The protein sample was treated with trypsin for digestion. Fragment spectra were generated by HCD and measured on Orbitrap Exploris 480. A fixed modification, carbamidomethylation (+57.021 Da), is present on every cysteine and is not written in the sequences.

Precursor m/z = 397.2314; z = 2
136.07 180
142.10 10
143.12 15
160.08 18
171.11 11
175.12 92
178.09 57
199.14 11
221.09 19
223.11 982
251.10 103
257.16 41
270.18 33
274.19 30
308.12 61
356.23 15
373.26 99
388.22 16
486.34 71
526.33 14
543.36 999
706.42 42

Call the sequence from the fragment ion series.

Since the precursor at m/z 397.2314 has charge 2+, its neutral mass is 792.448 Da.

Here is the y series, read from the C-terminus and starting from water plus a proton (19.018):
y1 175.12: +156.10 = R
y2 274.19: +99.07 = V
y3 373.26: +99.07 = V
y4 486.34: +113.08 = L/I
y5 543.36: +57.02 = G
y6 706.42: +163.06 = Y
The whole peptide (MH+) lies 87.04 above the last y ion, matching S

b series from the N-terminal end, starting value H+ (1.007):
b2 251.10: +250.09 = a gap that may be S + Y (this step gives no order)
b3 308.12: +57.02 = G

The matched peptide is SYGLVVR, calculated mass 792.449 Da. The masses do not tell L from I, so that choice is not read from the ladders.

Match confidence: 0.99
Ion assignments:
175.12 → y1
274.19 → y2
373.26 → y3
486.34 → y4
543.36 → y5
706.42 → y6
251.10 → b2
308.12 → b3
257.16 → y2-17
356.23 → y3-17
526.33 → y5-17
223.11 → a2
388.22 → precursor-18^2
143.12 → internal-GL-28
171.11 → internal-GL
199.14 → internal-VV
221.09 → internal-YG
270.18 → internal-GLV
136.07 → imm Y